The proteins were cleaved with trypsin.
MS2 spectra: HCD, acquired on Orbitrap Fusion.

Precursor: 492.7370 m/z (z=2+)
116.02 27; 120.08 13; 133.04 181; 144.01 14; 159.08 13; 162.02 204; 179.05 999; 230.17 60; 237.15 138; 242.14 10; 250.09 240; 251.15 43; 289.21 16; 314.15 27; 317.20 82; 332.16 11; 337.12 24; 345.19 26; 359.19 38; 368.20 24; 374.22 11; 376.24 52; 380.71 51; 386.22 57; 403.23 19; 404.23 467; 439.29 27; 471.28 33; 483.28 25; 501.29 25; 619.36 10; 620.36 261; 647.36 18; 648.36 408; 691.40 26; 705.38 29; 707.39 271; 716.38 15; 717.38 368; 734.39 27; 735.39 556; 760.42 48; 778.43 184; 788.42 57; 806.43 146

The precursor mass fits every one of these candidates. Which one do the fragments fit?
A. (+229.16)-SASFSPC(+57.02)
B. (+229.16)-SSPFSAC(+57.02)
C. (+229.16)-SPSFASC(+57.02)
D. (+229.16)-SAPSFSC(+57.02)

B
Matched ions (b and y): 3 for A, 9 for B, 6 for C and 3 for D.

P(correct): 99%
Labelled peaks: 179.05 y1, 735.39 b5, 404.23 b2, 648.36 b4, 717.38 b5-H2O, 707.39 a5, 620.36 a4, 250.09 y2, 778.43 a6, 133.04 imm. C(cam), 806.43 b6, 317.20 b1, 230.17 cleaved tag, 788.42 b6-H2O, 386.22 b2-H2O, 376.24 a2, 314.15 int SPF-H2O, 501.29 b3, 483.28 b3-H2O, 337.12 y3, 289.21 a1, 120.08 imm. F, 159.08 int SA, 332.16 int SPF